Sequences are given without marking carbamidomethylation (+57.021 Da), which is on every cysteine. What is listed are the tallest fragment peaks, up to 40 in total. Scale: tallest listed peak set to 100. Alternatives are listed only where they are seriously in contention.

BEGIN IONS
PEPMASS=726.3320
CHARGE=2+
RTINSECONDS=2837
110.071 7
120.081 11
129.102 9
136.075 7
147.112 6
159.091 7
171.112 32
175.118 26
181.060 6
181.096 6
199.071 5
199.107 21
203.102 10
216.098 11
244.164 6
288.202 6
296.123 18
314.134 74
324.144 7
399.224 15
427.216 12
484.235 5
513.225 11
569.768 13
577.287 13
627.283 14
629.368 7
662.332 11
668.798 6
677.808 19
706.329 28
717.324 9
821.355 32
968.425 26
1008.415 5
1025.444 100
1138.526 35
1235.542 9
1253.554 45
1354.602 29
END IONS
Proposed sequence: PTDLGFDENCKR
Confidence in the match: 99%
Competing matches: -
Mods: only the fixed ones
Theoretical neutral mass: 1450.6511 Da
Bonds covered: 9 of 11
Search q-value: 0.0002
Observed mass: 1450.649 Da
Order not fixed by the main ion series: N9-K11
Assignments: y8 (1025.444); b3 (314.134); y10 (1253.554); y9 (1138.526); a2 (171.112); y6 (821.355); y11 (1354.602); y5 (706.329); y7 (968.425); y1 (175.118); b2 (199.107); y11(2+) (677.808); b3-H2O (296.123); a4 (399.224); y10(2+) (627.283); y9(2+) (569.768); y4 (577.287); b4 (427.216); F immonium (120.081); y8(2+) (513.225); parent-H2O(2+) (717.324); y10-H2O (1235.542); b2-H2O (181.096); y11-H2O(2+) (668.798); y8-NH3 (1008.415); b5 (484.235)

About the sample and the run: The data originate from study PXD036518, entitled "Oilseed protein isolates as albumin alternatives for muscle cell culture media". Conditions of this sample: organism: Brassica napus; material: rapeseed protein isolate; extract: alkaline extraction, acid precipitation, soluble at pH 7.2, ultrafiltration 3 kDa. The sample was digested using trypsin. The spectra come from Orbitrap Exploris 480, and fragmentation was by HCD.